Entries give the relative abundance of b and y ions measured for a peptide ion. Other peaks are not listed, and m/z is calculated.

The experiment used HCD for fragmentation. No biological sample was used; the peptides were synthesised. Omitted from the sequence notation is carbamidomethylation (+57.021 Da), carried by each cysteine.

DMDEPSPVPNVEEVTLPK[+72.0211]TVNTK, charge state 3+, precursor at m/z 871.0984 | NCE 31
147.113 14 y1+
247.075 12 b2+
248.160 7 y2+
362.102 25 b3+
362.203 11 y3+
430.248 21 y7++
461.272 2 y4+
486.790 2 y8++
491.144 8 b4+
537.314 1 y9++
562.320 6 y5+
588.197 6 b5+
675.229 3 b6+
715.891 1 y12++
859.488 100 y7+
870.973 45 y15++
920.507 2 y16++
969.033 2 y17++
972.572 15 y8+
1012.549 2 y18++
1061.076 1 y19++
1073.620 20 y9+
1082.446 3 b10+
1172.688 4 y10+
1181.514 1 b11+
1301.731 1 y11+
1310.557 3 b12+
1430.774 1 y12+
1439.599 3 b13+
1529.842 1 y13+
1740.938 1 y15+

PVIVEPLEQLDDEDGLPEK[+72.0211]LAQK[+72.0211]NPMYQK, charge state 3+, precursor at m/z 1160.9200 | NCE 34
147.113 11 y1+
197.128 31 b2+
275.171 20 y2+
310.213 36 b3+
409.281 19 b4+
438.235 38 y3+
538.324 40 b5+
554.776 1 y8++
569.275 6 y4+
590.295 1 y9++
635.376 6 b6+
666.328 100 y5+
746.895 1 y11++
748.460 11 b7+
780.371 53 y6+
859.943 18 y13++
877.503 18 b8+
916.485 1 y14++
980.487 30 y7+
1005.562 17 b9+
1108.546 24 y8+
1118.646 9 b10+
1179.583 53 y9+
1233.672 6 b11+
1292.667 25 y10+
1348.699 5 b12+
1477.742 3 b13+
1492.783 8 y11+
1592.769 3 b14+
1621.825 3 y12+
1649.791 8 b15+
1718.878 33 y13+
1762.875 6 b16+
1988.970 1 b18+

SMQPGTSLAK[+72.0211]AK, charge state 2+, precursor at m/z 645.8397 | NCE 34
147.113 11 y1+
218.150 8 y2+
219.080 19 b2+
347.138 12 b3+
418.266 16 y3+
472.774 7 y9++
489.303 10 y4+
572.787 3 b11++
602.387 7 y5+
689.419 13 y6+
790.467 6 y7+
847.488 13 y8+
944.541 100 y9+

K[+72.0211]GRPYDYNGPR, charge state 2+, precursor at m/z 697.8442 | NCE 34
175.119 27 y1+
258.145 18 b2+
272.172 10 y2+
329.193 10 y3+
414.246 43 b3+
443.236 7 y4+
606.299 100 y5+
721.326 6 y6+
789.389 72 b6+
884.390 6 y7+
952.452 6 b7+
981.442 51 y8+
1066.495 7 b8+
1123.517 8 b9+
1220.569 3 b10+

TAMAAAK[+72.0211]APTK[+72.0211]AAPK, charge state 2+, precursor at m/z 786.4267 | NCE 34
147.113 10 y1+
173.092 29 b2+
244.166 25 y2+
304.133 33 b3+
315.203 10 y3+
375.170 18 b4+
386.240 16 y4+
428.250 5 y8++
446.207 9 b5+
517.244 10 b6+
586.356 7 y5+
717.360 5 b7+
784.456 100 y7+
855.493 78 y8+
1055.609 49 y9+
1126.647 42 y10+
1197.684 33 y11+
1268.721 14 y12+

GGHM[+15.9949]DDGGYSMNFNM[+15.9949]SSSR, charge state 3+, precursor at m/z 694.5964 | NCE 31
115.050 6 b2+
175.119 97 y1+
252.109 15 b3+
262.151 19 y2+
292.129 11 y5++
349.150 16 y6++
349.183 30 y3+
372.124 4 b8++
399.145 8 b4+
422.685 23 y7++
436.215 53 y4+
479.706 9 y8++
497.172 27 b10++
514.171 9 b5+
545.226 26 y9++
583.250 30 y5+
619.714 3 b12++
629.198 9 b6+
693.248 7 b13++
697.293 100 y6+
727.295 1 y13++
743.241 75 b8+
823.787 1 b15++
842.322 17 y15++
844.362 57 y7+
867.303 3 b16++
906.305 59 b9+
954.335 6 b18++
958.405 70 y8+
993.337 33 b10+
1089.445 16 y9+
1124.377 10 b11+
1176.477 22 y10+
1238.420 4 b12+
1385.489 3 b13+

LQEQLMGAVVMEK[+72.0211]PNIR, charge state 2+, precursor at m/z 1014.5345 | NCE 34
175.119 25 y1+
242.150 23 b2+
288.203 6 y2+
371.193 100 b3+
499.251 3 b4+
499.299 7 y4+
699.415 5 y5+
959.498 10 y7+
1058.566 5 y8+
1157.635 4 y9+
1228.672 4 y10+
1285.693 12 y11+
1416.734 5 y12+

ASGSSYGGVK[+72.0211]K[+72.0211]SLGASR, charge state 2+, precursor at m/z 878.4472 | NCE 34
159.076 12 b2+
175.119 52 y1+
216.098 4 b3+
262.151 11 y2+
333.188 9 y3+
390.210 27 y4+
503.294 10 y5+
545.317 4 y9++
590.326 43 y6+
790.442 43 y7+
990.558 59 y8+
1089.626 13 y9+
1146.648 39 y10+
1166.569 4 b11+
1203.669 100 y11+
1366.733 28 y12+
1453.765 14 y13+

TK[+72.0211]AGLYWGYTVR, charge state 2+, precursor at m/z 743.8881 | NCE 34
175.119 33 y1+
302.171 35 b2+
373.208 15 b3+
375.235 7 y3+
430.230 6 b4+
543.314 2 b5+
595.320 16 y5+
781.399 28 y6+
944.462 43 y7+
1057.547 13 y8+
1114.568 55 y9+
1185.605 100 y10+

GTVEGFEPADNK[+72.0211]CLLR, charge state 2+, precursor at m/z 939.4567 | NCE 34
159.076 25 b2+
175.119 100 y1+
258.145 17 b3+
288.203 28 y2+
387.187 6 b4+
401.287 18 y3+
444.209 4 b5+
591.277 8 b6+
1491.726 51 y12+

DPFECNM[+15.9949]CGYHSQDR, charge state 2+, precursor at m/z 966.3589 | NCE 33
175.119 82 y1+
213.087 63 b2+
290.146 20 y2+
360.155 44 b3+
418.204 25 y3+
489.198 30 b4+
505.237 100 y4+
642.295 77 y5+
805.359 19 y6+
862.380 47 y7+

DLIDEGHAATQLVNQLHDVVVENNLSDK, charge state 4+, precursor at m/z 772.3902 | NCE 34
147.113 20 y1+
229.118 100 b2+
262.140 11 y2+
342.202 9 b3+
349.172 32 y3+
462.256 8 y4+
576.299 8 y5+
632.812 4 b12++
684.841 11 y12++
690.342 30 y6+
741.383 12 y13++
819.384 35 y7+
851.389 8 b8+
862.434 30 y15++
877.444 9 y24+++
911.968 21 y16++
915.786 24 y25+++
918.453 47 y8+
922.427 8 b9+
953.481 33 y26+++
968.510 21 y17++
985.982 11 b18++
1017.521 32 y9+
1023.474 8 b10+
1032.540 9 y18++
1035.516 10 b19++
1083.063 9 y19++
1085.050 8 b20++
1116.589 20 y10+
1118.582 24 y20++
1151.533 15 b11+
1154.101 18 y21++
1231.616 31 y11+
1264.617 15 b12+
1368.675 34 y12+
1369.691 20 b25++
1481.759 10 y13+